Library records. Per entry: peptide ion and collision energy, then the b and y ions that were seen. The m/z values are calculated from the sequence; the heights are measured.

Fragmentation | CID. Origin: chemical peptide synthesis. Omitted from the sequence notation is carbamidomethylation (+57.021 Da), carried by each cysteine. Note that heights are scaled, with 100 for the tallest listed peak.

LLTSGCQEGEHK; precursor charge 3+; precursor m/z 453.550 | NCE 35
142.589 (1) = y(2)++
147.113 (1) = y(1)+
207.111 (1) = y(3)++
227.175 (8) = b(2)+
235.622 (1) = y(4)++
284.172 (1) = y(2)+
300.143 (1) = y(5)++
328.223 (1) = b(3)+
364.172 (1) = y(6)++
415.255 (1) = b(4)+
444.187 (1) = y(7)++
470.236 (1) = y(4)+
472.698 (2) = y(8)++
516.214 (6) = y(9)++
566.738 (100) = y(10)++
599.278 (1) = y(5)+
606.769 (1) = b(11)++
623.280 (3) = y(11)++
632.307 (1) = b(6)+
727.337 (1) = y(6)+
760.366 (1) = b(7)+
887.368 (1) = y(7)+
889.408 (1) = b(8)+
944.389 (1) = y(8)+
1031.421 (1) = y(9)+
1075.472 (1) = b(10)+

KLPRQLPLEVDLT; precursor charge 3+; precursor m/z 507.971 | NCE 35
233.150 (1) = y(2)+
242.186 (1) = b(2)+
248.174 (1) = b(4)++
312.203 (1) = b(5)++
348.177 (1) = y(3)+
368.745 (2) = b(6)++
417.271 (1) = b(7)++
447.245 (1) = y(4)+
473.813 (2) = b(8)++
495.340 (1) = b(4)+
538.335 (5) = b(9)++
576.288 (1) = y(5)+
587.869 (8) = b(10)++
623.399 (1) = b(5)+
645.382 (18) = b(11)++
689.372 (1) = y(6)+
697.406 (1) = y(12)++
701.924 (100) = b(12)++
736.483 (1) = b(6)+
786.424 (1) = y(7)+
1027.567 (1) = y(9)+

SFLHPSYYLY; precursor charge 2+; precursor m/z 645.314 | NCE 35
182.081 (3) = y(1)+
235.108 (1) = b(2)+
295.165 (22) = y(2)+
335.171 (1) = b(6)++
348.192 (1) = b(3)+
458.229 (6) = y(3)+
471.721 (1) = y(7)++
485.251 (10) = b(4)+
498.235 (15) = b(8)++
528.263 (2) = y(8)++
554.777 (100) = b(9)++
582.303 (1) = b(5)+
601.798 (2) = y(9)++
621.292 (4) = y(4)+
669.336 (3) = b(6)+
708.324 (1) = y(5)+
805.377 (9) = y(6)+
832.399 (14) = b(7)+
942.436 (3) = y(7)+
995.462 (55) = b(8)+
1055.520 (4) = y(8)+
1108.546 (89) = b(9)+

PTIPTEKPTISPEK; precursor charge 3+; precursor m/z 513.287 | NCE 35
147.113 (1) = y(1)+
187.108 (1) = y(3)++
199.108 (7) = b(2)+
276.155 (1) = y(2)+
312.192 (6) = b(3)+
373.208 (2) = y(3)+
384.219 (1) = b(7)++
386.216 (13) = y(7)++
450.263 (3) = y(8)++
460.240 (4) = y(4)+
483.269 (1) = b(9)++
539.811 (1) = b(10)++
565.309 (3) = y(10)++
573.324 (2) = y(5)+
583.327 (1) = b(11)++
613.835 (100) = y(11)++
631.853 (1) = b(12)++
639.335 (62) = b(6)+
670.377 (37) = y(12)++
674.372 (2) = y(6)+
696.374 (4) = b(13)++
720.901 (15) = y(13)++
767.430 (3) = b(7)+
771.425 (19) = y(7)+
899.520 (1) = y(8)+
965.530 (1) = b(9)+
1028.562 (1) = y(9)+
1078.614 (1) = b(10)+
1129.610 (1) = y(10)+
1165.646 (1) = b(11)+
1226.663 (1) = y(11)+

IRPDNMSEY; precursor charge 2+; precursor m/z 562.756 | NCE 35
182.081 (30) = y(1)+
270.192 (44) = b(2)+
311.124 (15) = y(2)+
364.181 (4) = b(6)++
367.245 (1) = b(3)+
398.156 (23) = y(3)+
407.697 (13) = b(7)++
472.219 (83) = b(8)++
482.272 (8) = b(4)+
506.214 (1) = y(8)++
529.196 (6) = y(4)+
596.315 (10) = b(5)+
643.239 (4) = y(5)+
727.356 (47) = b(6)+
758.266 (1) = y(6)+
814.388 (64) = b(7)+
855.319 (84) = y(7)+
943.430 (100) = b(8)+
1011.420 (1) = y(8)+

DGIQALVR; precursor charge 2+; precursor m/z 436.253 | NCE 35
173.056 (3) = b(2)+
175.119 (20) = y(1)+
274.187 (34) = y(2)+
286.140 (20) = b(3)+
293.687 (9) = y(5)++
350.229 (17) = y(6)++
378.740 (2) = y(7)++
387.271 (35) = y(3)+
414.198 (22) = b(4)+
458.309 (83) = y(4)+
485.235 (11) = b(5)+
586.367 (100) = y(5)+
598.320 (15) = b(6)+
697.388 (16) = b(7)+
699.451 (4) = y(6)+
756.473 (3) = y(7)+

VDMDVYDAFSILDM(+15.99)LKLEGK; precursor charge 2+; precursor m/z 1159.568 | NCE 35
333.177 (2) = y(3)+
346.143 (1) = b(3)+
446.261 (16) = y(4)+
461.170 (15) = b(4)+
560.238 (11) = b(5)+
574.356 (12) = y(5)+
588.339 (4) = y(10)++
687.440 (13) = y(6)+
705.389 (6) = y(12)++
723.302 (11) = b(6)+
740.908 (7) = y(13)++
798.421 (8) = y(14)++
834.475 (45) = y(7)+
838.329 (16) = b(7)+
879.953 (12) = y(15)++
909.366 (15) = b(8)+
929.487 (33) = y(16)++
936.942 (7) = b(16)++
949.502 (35) = y(8)+
987.000 (13) = y(17)++
993.484 (11) = b(17)++
1052.521 (100) = y(18)++
1056.434 (32) = b(9)+
1058.005 (16) = b(18)++
1062.586 (58) = y(9)+
1143.466 (23) = b(10)+
1175.670 (15) = y(10)+
1256.550 (8) = b(11)+
1262.702 (68) = y(11)+
1409.771 (43) = y(12)+
1480.808 (52) = y(13)+
1484.661 (13) = b(13)+
1595.835 (26) = y(14)+
1744.781 (3) = b(15)+
1758.898 (20) = y(15)+
1857.967 (3) = y(16)+
1872.876 (4) = b(16)+
1972.994 (3) = y(17)+
1985.960 (8) = b(17)+

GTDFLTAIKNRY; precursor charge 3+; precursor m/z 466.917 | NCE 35
159.076 (38) = b(2)+
182.081 (1) = y(1)+
274.103 (8) = b(3)+
290.664 (5) = y(4)++
338.182 (1) = y(2)+
347.206 (5) = y(5)++
382.724 (14) = y(6)++
421.172 (10) = b(4)+
433.248 (48) = y(7)++
452.225 (11) = y(3)+
474.263 (1) = b(9)++
489.790 (89) = y(8)++
534.256 (6) = b(5)+
563.324 (100) = y(9)++
580.320 (3) = y(4)+
609.336 (2) = b(11)++
620.838 (14) = y(10)++
635.304 (2) = b(6)+
671.362 (1) = y(11)++
693.404 (1) = y(5)+
706.341 (2) = b(7)+
764.441 (1) = y(6)+
819.425 (1) = b(8)+
865.489 (1) = y(7)+

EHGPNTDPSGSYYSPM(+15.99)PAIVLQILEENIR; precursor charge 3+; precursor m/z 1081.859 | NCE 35
318.640 (1) = b(6)++
330.669 (2) = y(5)++
387.211 (1) = y(6)++
402.246 (17) = y(3)+
421.183 (3) = b(4)+
443.753 (2) = y(7)++
468.196 (3) = b(9)++
496.707 (2) = b(10)++
531.289 (31) = y(4)+
535.226 (7) = b(5)+
540.223 (1) = b(11)++
636.274 (2) = b(6)+
660.331 (77) = y(5)+
670.401 (2) = y(11)++
703.286 (6) = b(13)++
751.301 (33) = b(7)+
754.446 (37) = y(13)++
773.415 (75) = y(6)+
795.329 (4) = b(15)++
827.963 (9) = y(14)++
848.353 (8) = b(8)+
868.846 (31) = b(16)++
886.499 (45) = y(7)+
952.891 (18) = b(18)++
992.407 (30) = b(10)+
1001.538 (58) = y(17)++
1014.558 (57) = y(8)+
1126.585 (1) = y(19)++
1127.642 (58) = y(9)+
1155.096 (10) = y(20)++
1198.612 (4) = y(21)++
1226.710 (100) = y(10)+
1236.081 (30) = b(23)++
1242.502 (16) = b(12)+
1247.138 (30) = y(22)++
1339.794 (29) = y(11)+
1355.176 (3) = y(24)++
1357.144 (26) = b(25)++
1405.566 (27) = b(13)+
1410.832 (3) = y(12)+
1412.197 (3) = y(25)++
1421.666 (18) = b(26)++
1460.724 (9) = y(26)++
1489.234 (14) = y(27)++
1492.598 (65) = b(14)+
1507.884 (40) = y(13)+
1535.229 (22) = b(28)++
1557.764 (1) = y(28)++
1589.650 (2) = b(15)+
1654.920 (6) = y(14)+
1736.686 (14) = b(16)+
1751.972 (14) = y(15)+
1839.004 (8) = y(16)+